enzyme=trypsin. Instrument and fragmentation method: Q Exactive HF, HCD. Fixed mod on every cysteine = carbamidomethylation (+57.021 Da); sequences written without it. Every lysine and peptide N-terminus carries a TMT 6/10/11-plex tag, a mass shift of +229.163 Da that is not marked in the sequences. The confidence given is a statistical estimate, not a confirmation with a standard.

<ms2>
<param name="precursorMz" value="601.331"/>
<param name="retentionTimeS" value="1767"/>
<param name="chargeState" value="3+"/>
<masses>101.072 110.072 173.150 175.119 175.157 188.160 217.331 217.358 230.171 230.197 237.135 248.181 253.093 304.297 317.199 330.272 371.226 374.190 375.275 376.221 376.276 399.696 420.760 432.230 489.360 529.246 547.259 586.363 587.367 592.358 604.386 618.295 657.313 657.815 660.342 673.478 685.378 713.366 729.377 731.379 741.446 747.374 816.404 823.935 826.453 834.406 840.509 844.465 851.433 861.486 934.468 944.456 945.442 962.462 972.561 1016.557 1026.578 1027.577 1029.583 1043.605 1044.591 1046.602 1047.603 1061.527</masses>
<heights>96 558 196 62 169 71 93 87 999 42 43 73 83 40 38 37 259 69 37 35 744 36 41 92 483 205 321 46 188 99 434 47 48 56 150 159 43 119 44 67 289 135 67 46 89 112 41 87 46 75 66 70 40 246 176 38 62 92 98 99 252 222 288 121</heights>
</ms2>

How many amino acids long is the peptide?
12 residues.

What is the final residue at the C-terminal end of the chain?
K, lysine.

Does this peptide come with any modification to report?
No modification to report.

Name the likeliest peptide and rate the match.
DSDLSSQVHDLK - confident

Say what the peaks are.
101.072 [imm. Q], 110.072 [imm. H], 230.171 [intact tag], 237.135 [int(VH)], 253.093 [int(HD)], 317.199 [a1+], 371.226 [y4++], 376.276 [y1+], 420.760 [y5++], 432.230 [b2+], 489.360 [y2+], 529.246 [b3-H2O+], 547.259 [b3+], 587.367 [y3-NH3+], 604.386 [y3+], 657.313 [b10++], 657.815 [b10++ iso1], 660.342 [b4+], 741.446 [y4+], 747.374 [b5+], 816.404 [b6-H2O+], 834.406 [b6+], 840.509 [y5+], 934.468 [a7+], 944.456 [b7-H2O+], 945.442 [b7-NH3+], 962.462 [b7+], 1061.527 [b8+]

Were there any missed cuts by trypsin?
No.

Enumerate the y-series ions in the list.
y1, y2, y3, y4 and y5.

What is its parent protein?
Thyroid hormone receptor interactor 11 (Trip11, A0A8I5ZKA2), residues 425 to 436 (other genes whose proteins hold it: 1).

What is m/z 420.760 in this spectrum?
mz=420.760; ion=y5++; description=the last 5 residues (VHDLK), charge 2+